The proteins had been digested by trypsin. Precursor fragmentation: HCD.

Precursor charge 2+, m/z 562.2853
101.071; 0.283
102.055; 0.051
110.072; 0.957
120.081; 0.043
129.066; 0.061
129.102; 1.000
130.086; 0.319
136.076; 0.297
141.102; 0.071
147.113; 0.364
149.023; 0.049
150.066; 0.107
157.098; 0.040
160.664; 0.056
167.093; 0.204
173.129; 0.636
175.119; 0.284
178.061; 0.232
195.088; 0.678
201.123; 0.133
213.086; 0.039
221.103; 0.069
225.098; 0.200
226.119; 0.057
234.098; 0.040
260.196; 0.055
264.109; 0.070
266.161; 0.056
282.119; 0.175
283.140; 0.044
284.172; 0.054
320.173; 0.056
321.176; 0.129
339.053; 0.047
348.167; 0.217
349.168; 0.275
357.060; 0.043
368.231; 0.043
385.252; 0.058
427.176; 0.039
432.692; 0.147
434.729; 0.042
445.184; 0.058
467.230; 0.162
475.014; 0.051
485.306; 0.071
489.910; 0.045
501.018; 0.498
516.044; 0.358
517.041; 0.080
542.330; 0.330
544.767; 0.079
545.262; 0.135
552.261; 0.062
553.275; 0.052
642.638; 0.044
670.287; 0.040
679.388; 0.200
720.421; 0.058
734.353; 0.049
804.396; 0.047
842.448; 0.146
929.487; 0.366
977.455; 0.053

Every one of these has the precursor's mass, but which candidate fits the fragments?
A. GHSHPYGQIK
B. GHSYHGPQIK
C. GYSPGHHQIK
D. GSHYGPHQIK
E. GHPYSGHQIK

Answer: B

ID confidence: confident
What each peak is: 129.102: y(1)-H2O, 110.072: imm(H), 195.088: b(2), 929.487: y(8), 147.113: y(1), 542.330: y(5), 130.086: y(1)-NH3, 136.076: imm(Y), 101.071: imm(Q), 167.093: a(2), 225.098: internal-HS, 679.388: y(6), 282.119: b(3), 432.692: b(8)(2+), 842.448: y(7), 485.306: y(4), 264.109: b(3)-H2O, 445.184: b(4), 226.119: internal-PQ, 260.196: y(2), 977.455: b(9), 553.275: prec-H2O(2+), 283.140: internal-GPQ, 427.176: b(4)-H2O